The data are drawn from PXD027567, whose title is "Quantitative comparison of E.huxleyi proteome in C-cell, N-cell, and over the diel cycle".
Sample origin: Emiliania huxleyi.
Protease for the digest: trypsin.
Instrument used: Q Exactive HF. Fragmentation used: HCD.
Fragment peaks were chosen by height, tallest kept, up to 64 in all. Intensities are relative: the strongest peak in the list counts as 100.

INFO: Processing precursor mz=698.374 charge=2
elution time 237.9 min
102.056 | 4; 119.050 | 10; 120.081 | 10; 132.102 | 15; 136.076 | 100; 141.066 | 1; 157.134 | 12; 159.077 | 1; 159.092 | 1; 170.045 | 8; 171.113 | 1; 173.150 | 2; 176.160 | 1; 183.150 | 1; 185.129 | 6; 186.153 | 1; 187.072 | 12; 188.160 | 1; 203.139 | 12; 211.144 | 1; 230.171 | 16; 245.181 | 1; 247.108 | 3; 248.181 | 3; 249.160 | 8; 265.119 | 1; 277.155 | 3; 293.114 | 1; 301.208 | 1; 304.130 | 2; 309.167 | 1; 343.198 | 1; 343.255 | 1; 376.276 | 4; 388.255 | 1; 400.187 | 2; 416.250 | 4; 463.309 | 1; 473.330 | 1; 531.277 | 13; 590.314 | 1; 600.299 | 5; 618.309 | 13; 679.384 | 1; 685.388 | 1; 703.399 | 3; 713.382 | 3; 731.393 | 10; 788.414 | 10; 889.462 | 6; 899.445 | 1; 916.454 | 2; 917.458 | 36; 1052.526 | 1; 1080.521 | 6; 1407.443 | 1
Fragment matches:
132.10  y1 +L
203.14  y2 +A
416.25  b1 +(tmt)-W
531.28  b2 +D
618.31  b3 +S
731.39  b4 +L
788.41  b5 +G
917.46  b6 +E
1080.52  b7 +Y
185.13  y2-H2O
600.30  b3-H2O
713.38  b4-H2O
899.45  b6-H2O
388.26  a1
590.31  a3
703.40  a4
889.46  a6
1052.53  a7
159.08  int. GE-CO
171.11  int. LG
187.07  int. GE
249.16  int. YL-CO
265.12  int. EY-CO
277.16  int. YL
293.11  int. EY
102.06  imm E
136.08  imm Y
159.09  imm W
230.17  cleaved tag
ID: (tmt)-WDSLGEYLAL
ID confidence: 99%
Mods: a TMT 6/10/11-plex tag on the N-terminus
Formula: C63[13C]4H99N12[15N]O19
Calculated mass: 1394.7285 Da
Intensity explained: 80%
From protein: Isocitrate dehydrogenase, NADP-dependent (IDH1, R1CPY1)
Protein positions: 636-645
Observed mass: 1394.733 Da
Cleavage: one end was not made by the enzyme
Residues the ladder does not order: none